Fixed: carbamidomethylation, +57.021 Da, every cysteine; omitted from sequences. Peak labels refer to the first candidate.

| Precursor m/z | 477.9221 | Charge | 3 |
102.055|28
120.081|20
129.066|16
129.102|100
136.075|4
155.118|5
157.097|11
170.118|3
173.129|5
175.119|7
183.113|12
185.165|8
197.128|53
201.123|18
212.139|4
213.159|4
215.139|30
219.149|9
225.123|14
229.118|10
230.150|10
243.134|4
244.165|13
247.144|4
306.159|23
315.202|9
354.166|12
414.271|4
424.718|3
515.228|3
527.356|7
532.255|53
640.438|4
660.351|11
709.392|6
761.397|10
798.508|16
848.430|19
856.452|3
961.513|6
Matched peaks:
- y1 +R, 175.119
- y2 +M, 306.159
- y4 +PE, 532.255
- y5 +K, 660.351
- y6 +T, 761.397
- y7 +S, 848.430
- y7++, 424.718
- y8 +L, 961.513
- b2 +EI, 243.134
- y4-NH3, 515.228
- b2-H2O, 225.123
- b3-H2O, 354.166
- a1, 102.055
- a2, 215.139
Proposed peptide: EIEVLSTKPEMR (prob. 99%)
Error: +0.4 ppm | Matched intensity: 39% | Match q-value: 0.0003 | Species: Helicobacter pylori | Stretches of unproven order: E1-I2, E3-V4, P9-E10
Apparently also in the isolation window: GVGTILVAPK (2+, m/z 477.80): b2 157.097, y2 244.165, y3 315.202, y4 414.271, y5 527.356, y6 640.438, y8 798.508

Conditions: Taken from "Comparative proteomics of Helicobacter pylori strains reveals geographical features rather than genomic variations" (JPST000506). Sample details: organism: Helicobacter pylori. The proteins had been digested by trypsin.